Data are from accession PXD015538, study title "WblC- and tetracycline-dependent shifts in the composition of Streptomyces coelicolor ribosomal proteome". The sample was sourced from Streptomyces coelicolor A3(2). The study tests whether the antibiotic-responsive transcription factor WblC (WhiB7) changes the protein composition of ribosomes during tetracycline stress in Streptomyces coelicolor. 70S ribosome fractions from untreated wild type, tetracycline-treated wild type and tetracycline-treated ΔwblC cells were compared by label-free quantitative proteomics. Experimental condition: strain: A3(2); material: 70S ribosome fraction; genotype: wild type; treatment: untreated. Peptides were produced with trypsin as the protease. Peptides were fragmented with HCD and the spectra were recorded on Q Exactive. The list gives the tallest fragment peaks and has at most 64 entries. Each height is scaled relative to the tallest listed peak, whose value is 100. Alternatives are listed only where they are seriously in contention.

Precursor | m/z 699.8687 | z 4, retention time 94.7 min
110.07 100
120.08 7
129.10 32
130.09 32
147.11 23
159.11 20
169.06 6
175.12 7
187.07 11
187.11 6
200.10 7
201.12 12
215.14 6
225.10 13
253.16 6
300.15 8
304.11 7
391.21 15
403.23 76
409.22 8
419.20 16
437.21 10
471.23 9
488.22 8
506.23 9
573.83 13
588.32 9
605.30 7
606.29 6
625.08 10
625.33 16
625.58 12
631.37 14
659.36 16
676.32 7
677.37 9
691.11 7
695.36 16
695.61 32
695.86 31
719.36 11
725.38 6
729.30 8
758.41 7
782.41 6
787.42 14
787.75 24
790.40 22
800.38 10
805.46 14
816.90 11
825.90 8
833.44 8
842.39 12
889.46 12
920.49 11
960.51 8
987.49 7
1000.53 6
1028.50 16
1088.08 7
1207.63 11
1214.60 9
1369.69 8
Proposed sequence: EGIHSVGELVARSEADLLDIRNFGAK
Certainty: fairly confident, 90%
Modifications: none; Elemental formula: C121H198N36O40; Mass error: -3.9 ppm; Explained intensity: 68%; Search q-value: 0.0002; Organism: Streptomyces coelicolor; Precursor neutral mass: 2795.446 Da; Residues the ladder does not order: E1-G2, G7-D16, I20-A25
Explained peaks: 110.07 immonium H, 120.08 immonium F, 129.10 y1-H2O, 130.09 y1-NH3, 147.11 y1, 159.11 int SV-CO, 169.06 b2-H2O, 187.07 b2, 187.11 int SV, 201.12 y2-NH3, 225.10 int HS, 300.15 b3, 403.23 y7 2+, 409.22 a4, 419.20 b4-H2O, 437.21 b4, 506.23 b5-H2O, 573.83 y10 2+, 605.30 b6-H2O, 625.08 y23 4+, 625.33 y23 4+ iso1, 625.58 y23 4+ iso2, 695.36 precursor-H2O 4+, 695.61 precursor-NH3 4+, 695.86 precursor-NH3 4+ iso1, 725.38 y20 3+, 758.41 y21 3+, 787.42 y22 3+, 787.75 y22 3+ iso1, 805.46 y7, 816.90 b16-H2O 2+, 825.90 b16 2+, 920.49 y8, 987.49 b19-H2O 2+
Likely also present: SPETDAQLVAQAVAEQLSSR (3+), giving 175.12 y1, 719.36 y6, 729.30 b7, 790.40 y7, 842.39 b8, 889.46 y8, 960.51 y9